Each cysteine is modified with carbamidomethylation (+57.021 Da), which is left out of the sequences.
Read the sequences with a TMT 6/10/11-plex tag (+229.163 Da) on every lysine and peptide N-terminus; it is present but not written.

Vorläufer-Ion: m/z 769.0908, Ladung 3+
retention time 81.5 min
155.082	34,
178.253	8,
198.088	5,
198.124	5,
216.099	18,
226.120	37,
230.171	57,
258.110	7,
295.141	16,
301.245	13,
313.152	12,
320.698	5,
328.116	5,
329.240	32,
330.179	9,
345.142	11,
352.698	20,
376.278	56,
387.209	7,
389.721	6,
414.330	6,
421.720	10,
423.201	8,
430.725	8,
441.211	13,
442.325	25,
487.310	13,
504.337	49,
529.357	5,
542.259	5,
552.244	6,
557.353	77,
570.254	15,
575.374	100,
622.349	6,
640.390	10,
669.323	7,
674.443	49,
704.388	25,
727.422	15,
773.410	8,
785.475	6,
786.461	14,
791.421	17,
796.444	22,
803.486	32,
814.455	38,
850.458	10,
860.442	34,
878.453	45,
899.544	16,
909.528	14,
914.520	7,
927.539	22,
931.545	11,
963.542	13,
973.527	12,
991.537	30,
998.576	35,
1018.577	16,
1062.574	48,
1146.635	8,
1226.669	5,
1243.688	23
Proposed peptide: VIDM(+15.99)SSIAPGASQEVAQK (confidence 99%)
Modifications: oxidation on M4 | Formula: C93[13C]8H171N23[15N]2O33S | Calculated mass: 2304.2401 Da | Mass error: +4.5 ppm | Share of listed intensity explained: 86% | Cleavages seen: 16 of 17 | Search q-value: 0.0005 | Species: Desulfitobacterium hafniense | Measured neutral mass: 2304.251 Da | Termini: one end was not made by the enzyme
Fragment ions:
- internal-PG, 155.082
- internal-SQ-H2O, 198.088
- internal-SQ, 216.099
- internal-APG, 226.120
- whole tag, 230.171
- internal-QE, 258.110
- a1, 301.245
- internal-PGAS, 313.152
- b1, 329.240
- internal-SQE, 345.142
- y1, 376.278
- a2, 414.330
- internal-PGASQ, 441.211
- b2, 442.325
- y2-NH3, 487.310
- y2, 504.337
- a3, 529.357
- b3, 557.353
- internal-PGASQE, 570.254
- y3, 575.374
- y10++, 622.349
- b4-CH4SO, 640.390
- y4, 674.443
- b4, 704.388
- b5-CH4SO, 727.422
- b5-H2O, 773.410
- y5-H2O, 785.475
- y5-NH3, 786.461
- b5, 791.421
- y5, 803.486
- b6-CH4SO, 814.455
- a6, 850.458
- b6-H2O, 860.442
- b6, 878.453
- y6-NH3, 914.520
- b7-CH4SO, 927.539
- y6, 931.545
- a7, 963.542
- b7-H2O, 973.527
- b7, 991.537
- b8-CH4SO, 998.576
- y7, 1018.577
- b8, 1062.574
- y9, 1146.635
- y10-NH3, 1226.669
- y10, 1243.688

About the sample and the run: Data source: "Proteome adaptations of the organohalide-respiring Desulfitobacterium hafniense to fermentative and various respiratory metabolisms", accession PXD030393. The specimen is from Desulfitobacterium hafniense DCB-2. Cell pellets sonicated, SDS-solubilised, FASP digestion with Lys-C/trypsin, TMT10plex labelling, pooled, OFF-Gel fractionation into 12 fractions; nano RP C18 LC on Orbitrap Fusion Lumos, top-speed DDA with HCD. Sample conditions: strain: DCB-2; material: cells; extract: OFF-Gel peptide fraction; fraction: 01. The protein sample was treated with trypsin for digestion. Measured on Orbitrap Fusion Lumos (HCD).